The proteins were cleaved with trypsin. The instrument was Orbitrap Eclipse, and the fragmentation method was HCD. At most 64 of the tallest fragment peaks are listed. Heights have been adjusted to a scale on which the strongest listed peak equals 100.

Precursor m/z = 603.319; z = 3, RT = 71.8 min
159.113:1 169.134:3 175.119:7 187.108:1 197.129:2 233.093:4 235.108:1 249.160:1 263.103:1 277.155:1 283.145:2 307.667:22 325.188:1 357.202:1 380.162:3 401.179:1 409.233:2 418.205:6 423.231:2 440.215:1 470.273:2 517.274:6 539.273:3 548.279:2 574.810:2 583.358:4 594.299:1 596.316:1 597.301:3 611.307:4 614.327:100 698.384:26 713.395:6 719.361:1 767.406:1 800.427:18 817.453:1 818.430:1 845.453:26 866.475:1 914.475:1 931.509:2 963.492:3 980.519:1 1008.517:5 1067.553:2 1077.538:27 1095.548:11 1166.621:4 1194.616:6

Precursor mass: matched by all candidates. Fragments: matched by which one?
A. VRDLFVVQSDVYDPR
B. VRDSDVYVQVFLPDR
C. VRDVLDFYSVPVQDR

Select C (VRDVLDFYSVPVQDR). The matched b and y ions number 2 for A, 3 for B and 18 for C.

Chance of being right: 99%
What each peak is: int SV-CO = 159.11, int VP-CO = 169.13, y1 = 175.12, int SV = 187.11, int VP = 197.13, int DF-CO = 235.11, int DF = 263.10, y5 2+ = 307.67, int PVQ = 325.19, y6 2+ = 357.20, y3-NH3 = 401.18, y3 = 418.21, b7 2+ = 423.23, int PVQD = 440.22, b4 = 470.27, y4 = 517.27, b9-H2O 2+ = 539.27, b9 2+ = 548.28, b5 = 583.36, y5-H2O = 596.32, y5 = 614.33, b6 = 698.38, y6 = 713.40, y7 = 800.43, a7 = 817.45, b7 = 845.45, y8 = 963.49, a8 = 980.52, b8 = 1008.52, a9 = 1067.55, b9-H2O = 1077.54, b9 = 1095.55, a10 = 1166.62, b10 = 1194.62